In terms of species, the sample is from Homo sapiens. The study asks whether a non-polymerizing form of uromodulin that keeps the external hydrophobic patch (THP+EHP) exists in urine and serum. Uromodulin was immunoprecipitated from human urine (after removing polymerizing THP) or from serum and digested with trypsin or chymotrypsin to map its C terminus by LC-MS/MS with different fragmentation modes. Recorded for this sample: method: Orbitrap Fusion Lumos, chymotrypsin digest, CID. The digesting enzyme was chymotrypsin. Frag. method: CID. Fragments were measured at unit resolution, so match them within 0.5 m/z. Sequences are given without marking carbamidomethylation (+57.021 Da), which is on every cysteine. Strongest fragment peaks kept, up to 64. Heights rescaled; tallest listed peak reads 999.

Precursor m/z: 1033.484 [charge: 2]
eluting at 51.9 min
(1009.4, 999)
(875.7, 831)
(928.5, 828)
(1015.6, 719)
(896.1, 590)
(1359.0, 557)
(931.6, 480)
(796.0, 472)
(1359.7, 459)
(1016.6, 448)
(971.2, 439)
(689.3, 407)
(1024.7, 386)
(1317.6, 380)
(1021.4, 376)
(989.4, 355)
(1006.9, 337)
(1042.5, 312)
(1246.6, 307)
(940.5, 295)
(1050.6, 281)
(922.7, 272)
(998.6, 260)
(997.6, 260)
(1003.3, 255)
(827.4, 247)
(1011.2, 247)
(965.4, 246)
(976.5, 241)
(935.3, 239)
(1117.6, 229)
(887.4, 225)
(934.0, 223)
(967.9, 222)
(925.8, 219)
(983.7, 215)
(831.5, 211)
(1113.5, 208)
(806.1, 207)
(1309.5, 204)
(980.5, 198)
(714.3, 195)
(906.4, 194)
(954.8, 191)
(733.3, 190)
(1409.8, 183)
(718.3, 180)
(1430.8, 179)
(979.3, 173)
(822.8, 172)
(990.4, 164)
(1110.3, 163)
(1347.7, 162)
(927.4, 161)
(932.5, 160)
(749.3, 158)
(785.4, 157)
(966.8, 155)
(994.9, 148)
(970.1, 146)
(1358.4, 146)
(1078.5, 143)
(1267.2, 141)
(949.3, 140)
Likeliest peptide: SQYEQLAEQNRKDAEAW - very strong, 99%
Modified residues: none | Calculated monoisotopic mass: 2064.9501 Da | Explained intensity: 23% | Bonds covered: 9 of 16 | Protein: Keratin, type I cytoskeletal 10 (KRT10, P13645) | Position in protein: 323-339 | Species: Homo sapiens | Precursor neutral mass: 2064.953 Da
Ions assigned: b(6) 749.3, b(13)++ 796.0, y(7) 875.7, b(15)++ 896.1, b(8) 949.3, y(8) 989.4, y(8) M+1 990.4, p-H2O++ 1024.7, y(9) 1117.6, y(10) 1246.6, y(11) 1317.6, b(11) 1347.7, y(12) 1430.8